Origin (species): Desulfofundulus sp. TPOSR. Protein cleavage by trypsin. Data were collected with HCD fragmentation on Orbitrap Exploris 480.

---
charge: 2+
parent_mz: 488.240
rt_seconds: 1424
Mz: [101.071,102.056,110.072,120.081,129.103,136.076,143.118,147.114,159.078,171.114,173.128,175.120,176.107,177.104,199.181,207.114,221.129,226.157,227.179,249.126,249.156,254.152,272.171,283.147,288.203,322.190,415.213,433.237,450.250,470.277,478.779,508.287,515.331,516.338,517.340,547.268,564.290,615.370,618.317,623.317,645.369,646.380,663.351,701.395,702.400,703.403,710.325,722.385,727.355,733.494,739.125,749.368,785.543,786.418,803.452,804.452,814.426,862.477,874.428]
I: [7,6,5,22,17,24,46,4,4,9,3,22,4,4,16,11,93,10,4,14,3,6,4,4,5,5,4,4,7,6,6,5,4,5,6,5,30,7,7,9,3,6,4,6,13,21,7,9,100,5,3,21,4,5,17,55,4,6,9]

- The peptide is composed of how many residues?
  The peptide is 7 residues long.

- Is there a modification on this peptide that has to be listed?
  No modification to report.

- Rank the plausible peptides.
  TFYNQFR (0.99)

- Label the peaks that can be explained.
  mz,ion
175.120,y1
322.190,y2
450.250,y3
564.290,y4
727.355,y5
874.428,y6
249.126,b2
547.268,y4-NH3
710.325,y5-NH3
221.129,a2
101.071,immonium Q
120.081,immonium F
136.076,immonium Y

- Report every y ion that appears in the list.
  y1, y2, y3, y4, y5 and y6.

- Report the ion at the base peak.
  m/z 727.355 = y5; the last 5 residues (YNQFR), charge 1+.